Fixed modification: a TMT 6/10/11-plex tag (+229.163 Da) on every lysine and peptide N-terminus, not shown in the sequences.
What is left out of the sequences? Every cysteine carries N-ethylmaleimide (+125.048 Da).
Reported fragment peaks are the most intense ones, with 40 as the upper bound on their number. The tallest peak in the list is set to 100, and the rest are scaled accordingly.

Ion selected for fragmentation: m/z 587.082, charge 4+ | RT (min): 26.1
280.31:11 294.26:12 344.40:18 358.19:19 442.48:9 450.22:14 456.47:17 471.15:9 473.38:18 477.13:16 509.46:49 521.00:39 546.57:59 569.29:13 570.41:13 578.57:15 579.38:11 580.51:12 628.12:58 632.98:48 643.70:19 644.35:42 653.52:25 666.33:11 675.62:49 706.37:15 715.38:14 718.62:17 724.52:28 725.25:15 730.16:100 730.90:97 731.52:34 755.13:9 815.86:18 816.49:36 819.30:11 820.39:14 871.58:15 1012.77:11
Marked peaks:
b1++: 294.26
b2++: 358.19
y3: 450.22
b4++: 456.47
b8+++: 471.15
b9+++: 509.46
b5++: 521.00
y8++: 546.57
b7++: 628.12
b12+++: 632.98
y10++: 653.52
b13+++: 675.62
b8++: 706.37
b2: 715.38
b14+++: 724.52
y13++: 815.86
y6: 820.39
b13++: 1012.77
Candidate: KQPVEVDRDQLEQFR (high)
Formula: C97[13C]8H171N27[15N]2O31
Calculated mass: 2344.2905 Da
Intensity explained: 48%
Bonds covered: 10 of 14
Protein's organism: Mus musculus
Measured neutral mass: 2344.299 Da
Order not shown by the fragments: P3-V4, V6-D7, Q10-E12

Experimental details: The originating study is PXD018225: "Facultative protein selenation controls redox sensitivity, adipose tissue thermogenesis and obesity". Sample species: Mus musculus. The protein sample was treated with trypsin for digestion. These are CID spectra acquired on LTQ Orbitrap Velos. Fragments were measured at unit resolution, so match them within 0.5 m/z.